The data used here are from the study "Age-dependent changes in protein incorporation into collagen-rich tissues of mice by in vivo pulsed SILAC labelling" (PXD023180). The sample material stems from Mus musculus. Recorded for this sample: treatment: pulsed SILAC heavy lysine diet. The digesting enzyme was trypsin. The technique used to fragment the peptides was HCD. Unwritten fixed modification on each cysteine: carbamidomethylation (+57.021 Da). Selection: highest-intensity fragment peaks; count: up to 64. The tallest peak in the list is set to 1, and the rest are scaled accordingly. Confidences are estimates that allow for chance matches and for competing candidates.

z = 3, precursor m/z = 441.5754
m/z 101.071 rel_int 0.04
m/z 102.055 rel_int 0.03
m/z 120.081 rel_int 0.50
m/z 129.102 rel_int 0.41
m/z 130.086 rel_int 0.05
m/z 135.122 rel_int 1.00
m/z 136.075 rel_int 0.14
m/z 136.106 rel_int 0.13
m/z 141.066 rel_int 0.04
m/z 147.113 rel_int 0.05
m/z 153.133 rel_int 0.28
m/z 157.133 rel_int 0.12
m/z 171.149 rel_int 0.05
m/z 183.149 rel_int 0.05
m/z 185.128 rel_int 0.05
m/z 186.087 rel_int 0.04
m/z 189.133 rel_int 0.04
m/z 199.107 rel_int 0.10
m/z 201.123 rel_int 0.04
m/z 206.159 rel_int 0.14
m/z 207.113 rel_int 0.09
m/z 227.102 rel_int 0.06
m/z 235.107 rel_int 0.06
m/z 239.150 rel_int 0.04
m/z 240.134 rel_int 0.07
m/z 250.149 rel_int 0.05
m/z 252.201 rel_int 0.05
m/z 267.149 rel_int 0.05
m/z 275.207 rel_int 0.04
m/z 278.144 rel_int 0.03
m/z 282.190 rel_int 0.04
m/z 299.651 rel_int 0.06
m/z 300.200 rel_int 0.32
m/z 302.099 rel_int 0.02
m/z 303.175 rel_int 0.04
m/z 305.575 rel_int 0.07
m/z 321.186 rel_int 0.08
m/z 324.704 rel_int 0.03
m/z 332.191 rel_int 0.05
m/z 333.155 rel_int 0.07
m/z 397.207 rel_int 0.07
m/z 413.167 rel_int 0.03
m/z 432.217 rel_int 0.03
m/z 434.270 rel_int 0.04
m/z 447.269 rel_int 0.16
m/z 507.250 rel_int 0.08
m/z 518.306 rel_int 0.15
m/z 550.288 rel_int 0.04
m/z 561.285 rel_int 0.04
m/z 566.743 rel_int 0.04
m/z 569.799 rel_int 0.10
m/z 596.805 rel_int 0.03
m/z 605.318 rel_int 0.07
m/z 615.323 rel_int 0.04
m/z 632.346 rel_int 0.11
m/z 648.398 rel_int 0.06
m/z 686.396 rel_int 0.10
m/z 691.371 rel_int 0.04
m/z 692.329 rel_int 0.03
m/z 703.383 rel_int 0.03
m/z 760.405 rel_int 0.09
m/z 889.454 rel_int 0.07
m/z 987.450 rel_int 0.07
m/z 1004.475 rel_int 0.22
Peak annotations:
153.13: y1
300.20: y2
447.27: y3
518.31: y4
632.35: y5
703.38: y6
760.41: y7
889.45: y8
1004.48: y9
569.80: y10++
605.32: y11++
185.13: b2
434.27: b4
691.37: b7
135.12: y1-H2O
136.11: y1-NH3
282.19: y2-H2O
615.32: y5-NH3
987.45: y9-NH3
561.29: y10-NH3++
596.81: y11-NH3++
157.13: a2
186.09: int AN
206.16: int AK(+6)
250.15: int K(+6)D
302.10: int DEG
321.19: int AK(+6)D
333.16: int NAF
102.06: imm. E
120.08: imm. F
Proposed sequence: IAK(+6)DEGANAFFK(+6), confident
Mods: a heavy SILAC label on K3 and a heavy SILAC label on K12 | Theoretical neutral mass: 1321.7069 Da | Error: -1.9 ppm | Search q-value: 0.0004 | Protein match: ADP/ATP translocase 1 (Slc25a4, P48962) | Protein's organism: Mus musculus | Neutral mass: 1321.704 Da